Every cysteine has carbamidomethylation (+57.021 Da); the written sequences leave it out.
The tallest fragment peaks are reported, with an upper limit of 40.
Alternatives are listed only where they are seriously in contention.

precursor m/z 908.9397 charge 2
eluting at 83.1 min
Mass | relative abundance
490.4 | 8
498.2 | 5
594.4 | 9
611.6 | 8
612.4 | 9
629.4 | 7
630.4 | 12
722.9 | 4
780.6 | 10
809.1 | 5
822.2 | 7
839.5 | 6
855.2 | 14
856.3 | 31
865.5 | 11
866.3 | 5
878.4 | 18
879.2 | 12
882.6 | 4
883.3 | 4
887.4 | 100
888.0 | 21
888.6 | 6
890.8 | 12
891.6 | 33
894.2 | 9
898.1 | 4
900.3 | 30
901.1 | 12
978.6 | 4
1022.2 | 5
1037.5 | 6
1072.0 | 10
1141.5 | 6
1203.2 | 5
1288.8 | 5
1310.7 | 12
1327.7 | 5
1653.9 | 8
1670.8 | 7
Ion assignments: none
Matches: unassigned
Precursor neutral mass: 1815.865 Da

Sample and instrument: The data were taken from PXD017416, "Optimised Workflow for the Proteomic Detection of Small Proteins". Organism: Bacillus subtilis subsp. subtilis str. 168. Experimental condition: strain: 168 trp+; material: cells; extract: Lys-C digest; method: LTQ Orbitrap Elite, CID. The spectra were recorded with CID fragmentation. MS2 resolution: low (0.5 m/z tolerance).